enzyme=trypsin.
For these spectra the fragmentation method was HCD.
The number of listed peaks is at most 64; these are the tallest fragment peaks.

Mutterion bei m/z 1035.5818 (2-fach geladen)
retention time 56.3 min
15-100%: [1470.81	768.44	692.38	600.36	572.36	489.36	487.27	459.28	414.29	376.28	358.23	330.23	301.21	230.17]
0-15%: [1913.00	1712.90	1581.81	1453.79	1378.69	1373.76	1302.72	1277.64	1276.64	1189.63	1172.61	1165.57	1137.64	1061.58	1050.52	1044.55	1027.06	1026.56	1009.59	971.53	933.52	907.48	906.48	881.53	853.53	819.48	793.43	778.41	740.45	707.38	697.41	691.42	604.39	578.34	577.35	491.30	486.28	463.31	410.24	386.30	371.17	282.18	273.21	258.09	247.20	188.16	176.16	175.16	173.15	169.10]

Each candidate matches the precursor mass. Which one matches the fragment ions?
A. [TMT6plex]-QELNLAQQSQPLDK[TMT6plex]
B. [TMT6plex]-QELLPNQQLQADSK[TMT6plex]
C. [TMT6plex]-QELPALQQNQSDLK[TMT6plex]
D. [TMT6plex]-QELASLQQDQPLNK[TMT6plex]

Answer C: [TMT6plex]-QELPALQQNQSDLK[TMT6plex]. b and y ions matched in the spectrum: 8 for A, 7 for B, 20 for C and 5 for D.

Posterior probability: 0.99
Marked peaks: 487.27 b2; 230.17 cleaved tag; 376.28 y1; 600.36 b3; 489.36 y2; 358.23 b1; 1470.81 y11; 459.28 a2; 768.44 b5; 330.23 a1; 572.36 a3; 933.52 y6; 881.53 b6; 691.42 y4; 1027.06 prec-NH3^2; 1061.58 y7; 604.39 y3; 1009.59 b7; 819.48 y5; 1189.63 y8; 697.41 b4; 740.45 a5; 1302.72 y9; 1581.81 b12; 1044.55 y7-NH3; 1137.64 b8; 1172.61 y8-NH3; 1453.79 y11-NH3; 282.18 int(LPA); 410.24 int(PALQ); 853.53 a6; 169.10 int(PA); 1373.76 y10
Likely also present: [TMT6plex]-AIYDTPC[Carbamidomethyl]IQAESDK[TMT6plex] [z=2] - 414.29 b2; 491.30 y2; 577.35 b3; 692.38 b4; 707.38 y4; 778.41 y5; 793.43 b5; 1276.64 y9